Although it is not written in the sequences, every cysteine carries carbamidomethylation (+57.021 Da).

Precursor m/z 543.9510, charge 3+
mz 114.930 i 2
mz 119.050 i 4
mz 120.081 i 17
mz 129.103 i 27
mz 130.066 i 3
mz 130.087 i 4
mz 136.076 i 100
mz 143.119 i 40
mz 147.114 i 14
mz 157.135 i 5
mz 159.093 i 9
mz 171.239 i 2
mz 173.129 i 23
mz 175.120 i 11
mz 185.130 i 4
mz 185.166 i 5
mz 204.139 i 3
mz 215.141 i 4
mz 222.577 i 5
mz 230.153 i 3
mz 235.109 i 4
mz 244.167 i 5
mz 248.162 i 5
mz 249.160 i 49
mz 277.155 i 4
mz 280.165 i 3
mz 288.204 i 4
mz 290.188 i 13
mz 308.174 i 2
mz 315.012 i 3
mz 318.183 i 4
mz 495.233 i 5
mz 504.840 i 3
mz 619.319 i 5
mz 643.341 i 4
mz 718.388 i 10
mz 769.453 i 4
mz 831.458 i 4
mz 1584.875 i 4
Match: YIVDNGHLVAWNTK, probability 90%
Modifications: none | Chemical formula: C75H112N20O21 | Theoretical neutral mass: 1628.8311 Da | Error: +0.0 ppm | Intensity explained: 57% | Bonds covered: 6 of 13 | Neutral mass: 1628.831 Da
Peak assignments:
129.103	y_1-H2O
130.087	y_1-NH3
136.076	imm. Y
147.114	y_1
159.093	imm. W
230.153	y_2-H2O
248.162	y_2
249.160	a_2
277.155	b_2
308.174	int. GHL
619.319	y_5
718.388	y_6
831.458	y_7

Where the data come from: The origin of the sample is Sordaria macrospora. Experimental condition: material: mycelium, biotin affinity-enriched proteins; medium: Biomalt maize medium. Digestion protease: trypsin. The spectra were recorded on Q Exactive HF. Where isotope peaks gave a fragment's charge, it was converted to its singly charged m/z.